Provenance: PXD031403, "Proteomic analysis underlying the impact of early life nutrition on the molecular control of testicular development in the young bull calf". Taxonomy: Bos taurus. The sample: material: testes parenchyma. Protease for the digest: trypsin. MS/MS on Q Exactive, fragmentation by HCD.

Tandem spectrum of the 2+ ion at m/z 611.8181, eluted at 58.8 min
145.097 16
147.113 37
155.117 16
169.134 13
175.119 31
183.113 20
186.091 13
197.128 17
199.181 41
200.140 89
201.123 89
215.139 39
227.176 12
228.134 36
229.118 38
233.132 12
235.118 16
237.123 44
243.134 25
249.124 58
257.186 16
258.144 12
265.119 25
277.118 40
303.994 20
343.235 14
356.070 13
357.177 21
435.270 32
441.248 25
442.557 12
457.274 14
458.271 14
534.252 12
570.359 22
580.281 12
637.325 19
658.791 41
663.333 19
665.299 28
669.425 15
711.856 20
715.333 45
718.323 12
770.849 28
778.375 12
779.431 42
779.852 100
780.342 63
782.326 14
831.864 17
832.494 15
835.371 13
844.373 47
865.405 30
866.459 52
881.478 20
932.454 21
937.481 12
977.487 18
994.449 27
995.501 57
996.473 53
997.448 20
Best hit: NLESPSSFTIK
Conf.: 0.99
Also possible: none in contention
Chemical formula: C54H87N13O19
Monoisotopic mass: 1221.6241 Da
Precursor mass error: -2.0 ppm
Share of listed intensity explained: 20%
Organism: Bos taurus
Measured neutral mass: 1221.622 Da
Peak labels: 147.113 y1+, 779.431 y7+, 866.459 y8+, 995.501 y9+, 228.134 b2+, 357.177 b3+, 343.235 y3-H2O+, 977.487 y9-H2O+, 200.140 a2+